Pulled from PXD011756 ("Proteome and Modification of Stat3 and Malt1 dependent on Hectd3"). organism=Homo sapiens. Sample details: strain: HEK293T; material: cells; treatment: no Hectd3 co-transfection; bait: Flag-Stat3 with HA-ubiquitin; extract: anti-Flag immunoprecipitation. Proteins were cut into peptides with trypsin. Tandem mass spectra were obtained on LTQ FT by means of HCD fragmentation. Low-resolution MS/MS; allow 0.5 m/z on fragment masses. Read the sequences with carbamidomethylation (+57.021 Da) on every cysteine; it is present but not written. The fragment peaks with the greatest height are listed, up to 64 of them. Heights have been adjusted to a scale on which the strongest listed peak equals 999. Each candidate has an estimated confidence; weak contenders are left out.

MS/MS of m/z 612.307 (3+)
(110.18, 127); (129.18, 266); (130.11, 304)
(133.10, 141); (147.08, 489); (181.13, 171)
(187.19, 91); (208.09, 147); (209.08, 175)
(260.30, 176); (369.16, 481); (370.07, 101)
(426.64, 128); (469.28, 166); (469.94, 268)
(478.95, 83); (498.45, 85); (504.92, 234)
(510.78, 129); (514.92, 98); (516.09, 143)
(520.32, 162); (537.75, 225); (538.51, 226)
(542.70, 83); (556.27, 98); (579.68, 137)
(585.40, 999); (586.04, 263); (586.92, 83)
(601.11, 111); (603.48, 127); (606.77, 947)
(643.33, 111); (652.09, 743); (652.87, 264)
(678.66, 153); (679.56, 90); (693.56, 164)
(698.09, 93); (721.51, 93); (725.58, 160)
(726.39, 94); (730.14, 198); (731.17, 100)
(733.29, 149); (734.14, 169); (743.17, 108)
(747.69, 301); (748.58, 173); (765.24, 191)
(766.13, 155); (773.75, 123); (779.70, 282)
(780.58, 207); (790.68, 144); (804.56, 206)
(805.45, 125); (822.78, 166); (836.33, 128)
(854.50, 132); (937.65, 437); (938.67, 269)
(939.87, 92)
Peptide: QPCM[Oxidation]PMHPDRPLVIK
ID confidence: very high
Modified residues: oxidation on M4
Elemental formula: C79H131N23O21S3
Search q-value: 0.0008
From protein: Signal transducer and activator of transcription 3 (STAT3, P40763)
Position in protein: 326-340
Precursor neutral mass: 1833.899 Da
Peak assignments: 606.77 = precursor-H2O 3+; 652.09 = y11 2+; 147.08 = y1; 369.16 = b3-NH3; 937.65 = y8; 938.67 = y8 isotope; 129.18 = y1-H2O; 260.30 = y2; 469.28 = y8 2+; 725.58 = y6 or y12 2+; 208.09 = b2-H2O; 603.48 = y10 2+; 110.18 = imm H; 370.07 = b3-NH3 isotope; 498.45 = b8 2+